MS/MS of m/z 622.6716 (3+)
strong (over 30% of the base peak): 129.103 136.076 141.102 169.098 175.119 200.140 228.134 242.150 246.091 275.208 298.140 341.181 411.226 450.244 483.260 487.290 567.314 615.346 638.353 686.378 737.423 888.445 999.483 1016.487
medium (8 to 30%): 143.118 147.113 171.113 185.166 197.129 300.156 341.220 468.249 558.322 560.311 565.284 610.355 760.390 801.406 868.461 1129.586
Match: PAELGVAVLQSDAGAPDKK
Estimated confidence: almost certain, 99%
PTMs: none
Formula: C81H136N22O28
From protein: Uncharacterized 26.9 kDa protein in nqo8 5'region (P29910)
Taxon: Paracoccus denitrificans
Precursor neutral mass: 1864.993 Da
Order not fixed by the main ion series: P1-A2, L9-Q10, P16-D17
Peak identities:
147.113 → y1
275.208 → y2
487.290 → y4
558.322 → y5
615.346 → y6
686.378 → y7
801.406 → y8
888.445 → y9
1129.586 → y11
169.098 → b2
298.140 → b3
411.226 → b4
468.249 → b5
567.314 → b6
638.353 → b7
737.423 → b8
129.103 → y1-H2O
999.483 → y10-NH3
141.102 → a2
610.355 → a7
143.118 → internal-LG-CO
171.113 → internal-LG
228.134 → internal-GVA
242.150 → internal-LQ
300.156 → internal-ELG
341.181 → internal-PDK
341.220 → internal-VLQ

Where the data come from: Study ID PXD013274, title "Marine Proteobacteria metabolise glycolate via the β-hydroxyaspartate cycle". The analysed material came from Paracoccus denitrificans PD1222. Sample conditions: strain: PD1222; material: cells; time: mid-exponential phase; extract: SDS lysate, tryptic peptides (SP3). The sample was digested using trypsin. Instrument | Q Exactive.